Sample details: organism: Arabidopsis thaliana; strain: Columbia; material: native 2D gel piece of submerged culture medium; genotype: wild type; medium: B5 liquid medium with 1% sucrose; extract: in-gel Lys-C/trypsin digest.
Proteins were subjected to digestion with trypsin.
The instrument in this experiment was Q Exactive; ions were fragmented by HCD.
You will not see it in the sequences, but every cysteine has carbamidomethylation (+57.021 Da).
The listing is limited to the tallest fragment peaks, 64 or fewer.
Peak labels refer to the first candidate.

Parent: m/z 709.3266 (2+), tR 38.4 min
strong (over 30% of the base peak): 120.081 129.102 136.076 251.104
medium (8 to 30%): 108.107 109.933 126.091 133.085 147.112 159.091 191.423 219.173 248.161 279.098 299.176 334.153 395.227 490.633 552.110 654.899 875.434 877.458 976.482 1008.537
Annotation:
y1 +K	147.11
y2 +T	248.16
y3 +F	395.23
y6 +FWF	875.43
y7 +T	976.48
b2 +DY	279.10
y1-H2O	129.10
a2	251.10
int(FW)	334.15
immonium F	120.08
immonium Y	136.08
immonium W	159.09
Peptide call: DYYTFWFFTK (confidence 99%)
Elemental formula: C74H88N12O17 | Theoretical neutral mass: 1416.6390 Da | Error: -0.3 ppm | Intensity explained: 65% | Cleavages seen: 6 of 9 | Neutral mass: 1416.639 Da | Stretches of unproven order: D1-Y2, F5-F7